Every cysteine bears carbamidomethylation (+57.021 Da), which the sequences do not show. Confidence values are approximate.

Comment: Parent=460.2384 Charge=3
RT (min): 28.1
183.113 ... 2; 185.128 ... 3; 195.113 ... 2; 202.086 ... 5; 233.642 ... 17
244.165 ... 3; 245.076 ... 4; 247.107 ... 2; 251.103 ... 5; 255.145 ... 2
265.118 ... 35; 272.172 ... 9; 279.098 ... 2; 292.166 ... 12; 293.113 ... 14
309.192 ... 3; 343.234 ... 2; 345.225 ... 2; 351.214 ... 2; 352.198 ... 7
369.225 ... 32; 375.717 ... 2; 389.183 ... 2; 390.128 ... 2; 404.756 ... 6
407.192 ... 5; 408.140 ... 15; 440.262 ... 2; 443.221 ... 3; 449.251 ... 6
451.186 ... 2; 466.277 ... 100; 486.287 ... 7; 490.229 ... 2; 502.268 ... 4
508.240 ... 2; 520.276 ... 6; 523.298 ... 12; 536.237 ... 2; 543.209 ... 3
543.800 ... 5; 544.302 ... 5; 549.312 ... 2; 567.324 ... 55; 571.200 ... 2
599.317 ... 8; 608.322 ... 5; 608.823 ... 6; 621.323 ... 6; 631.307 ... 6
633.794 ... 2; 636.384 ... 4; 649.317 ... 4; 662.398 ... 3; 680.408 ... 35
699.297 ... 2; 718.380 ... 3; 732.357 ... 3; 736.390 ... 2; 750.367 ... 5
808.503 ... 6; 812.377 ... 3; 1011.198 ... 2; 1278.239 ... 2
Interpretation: YEDYKITPPPR
Conf.: high
Formula: C64H95N15O19
Explained intensity: 83%
Bond coverage: 9 of 10
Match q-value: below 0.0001
Neutral mass: 1377.693 Da
Residues whose order the peaks leave open: P10-R11
Identified fragments: 195.113 internal PP; 233.642 y(4) 2+; 245.076 internal ED; 251.103 internal DY-CO; 255.145 y(2)-NH3; 265.118 a(2); 272.172 y(2); 279.098 internal DY; 292.166 internal YK; 293.113 b(2); 343.234 internal KIT; 351.214 y(3)-H2O; 352.198 y(3)-NH3; 369.225 y(3); 390.128 b(3)-H2O; 404.756 y(7) 2+; 407.192 internal DYK; 408.140 b(3); 449.251 y(4)-NH3; 466.277 y(4); 486.287 y(8) 2+; 520.276 internal DYKI; 536.237 internal EDYK; 543.209 a(4); 543.800 y(9) 2+; 544.302 y(9) 2+ isotope; 549.312 y(5)-H2O; 567.324 y(5); 571.200 b(4); 599.317 y(10)-H2O 2+; 608.322 y(10) 2+; 608.823 y(10) 2+ isotope; 662.398 y(6)-H2O; 680.408 y(6); 699.297 b(5); 808.503 y(7); 812.377 b(6)

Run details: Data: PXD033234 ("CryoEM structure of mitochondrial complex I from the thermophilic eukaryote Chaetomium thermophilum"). The sample material stems from Thermochaetoides thermophila. Purified complex I reduced with TCEP, alkylated with IAA, digested on S-Trap, C18 desalted; nanoLC on 50 cm C18 column, 45 min gradient, Orbitrap Fusion Lumos data-dependent HCD. Sample conditions: material: purified mitochondrial complex I. The protease used was trypsin. Mass spectrometer: Orbitrap Fusion Lumos. Fragmentation method: HCD.